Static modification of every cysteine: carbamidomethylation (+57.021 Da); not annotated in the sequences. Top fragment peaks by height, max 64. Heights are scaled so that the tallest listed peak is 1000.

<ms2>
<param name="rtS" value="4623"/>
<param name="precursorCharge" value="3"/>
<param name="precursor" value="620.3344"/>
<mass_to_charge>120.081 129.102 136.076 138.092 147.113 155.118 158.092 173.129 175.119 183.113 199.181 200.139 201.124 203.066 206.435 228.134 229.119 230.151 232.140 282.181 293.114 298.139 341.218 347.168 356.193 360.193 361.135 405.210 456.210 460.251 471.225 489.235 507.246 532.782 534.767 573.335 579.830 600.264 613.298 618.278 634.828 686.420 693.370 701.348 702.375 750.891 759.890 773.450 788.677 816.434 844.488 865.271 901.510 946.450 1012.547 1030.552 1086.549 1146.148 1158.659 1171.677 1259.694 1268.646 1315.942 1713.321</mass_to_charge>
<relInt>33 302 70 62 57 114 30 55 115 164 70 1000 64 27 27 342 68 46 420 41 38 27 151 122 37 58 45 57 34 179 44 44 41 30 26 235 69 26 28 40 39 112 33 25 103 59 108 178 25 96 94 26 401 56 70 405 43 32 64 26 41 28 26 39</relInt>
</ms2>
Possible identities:
1) NLIDSGTKEGASILLDGR	99%
PTMs: none
Formula: C78H135N23O29
Share of listed intensity explained: 76%
Organism: Homo sapiens
Observed mass: 1857.981 Da
Fragment assignments: y1-NH3 at 158.092 | internal SI-CO at 173.129 | y1 at 175.119 | internal SI-H2O at 183.113 | a2 at 200.139 | internal SI at 201.124 | internal DS at 203.066 | b2 at 228.134 | internal ID at 229.119 | internal TK at 230.151 | y2 at 232.140 | b3 at 341.218 | y3 at 347.168 | internal DSGT at 361.135 | y4 at 460.251 | b11-H2O²⁺ at 534.767 | y5 at 573.335 | y11²⁺ at 579.830 | b13-H2O²⁺ at 634.828 | y6 at 686.420 | y14-H2O²⁺ at 693.370 | b7 at 701.348 | y14²⁺ at 702.375 | y15-H2O²⁺ at 750.891 | y15²⁺ at 759.890 | y7 at 773.450 | y16²⁺ at 816.434 | y8 at 844.488 | y9 at 901.510 | y10-H2O at 1012.547 | y10 at 1030.552 | b11 at 1086.549 | y12 at 1259.694 | b13-H2O at 1268.646

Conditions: Origin (species): Homo sapiens. The sample: clinical group: histologically normal; time: fetal; material: liver; extract: basic reversed-phase peptide fractionation; method: basic reversed-phase fractionation, LTQ Orbitrap Elite; fraction: 09. The spectra were recorded with HCD fragmentation.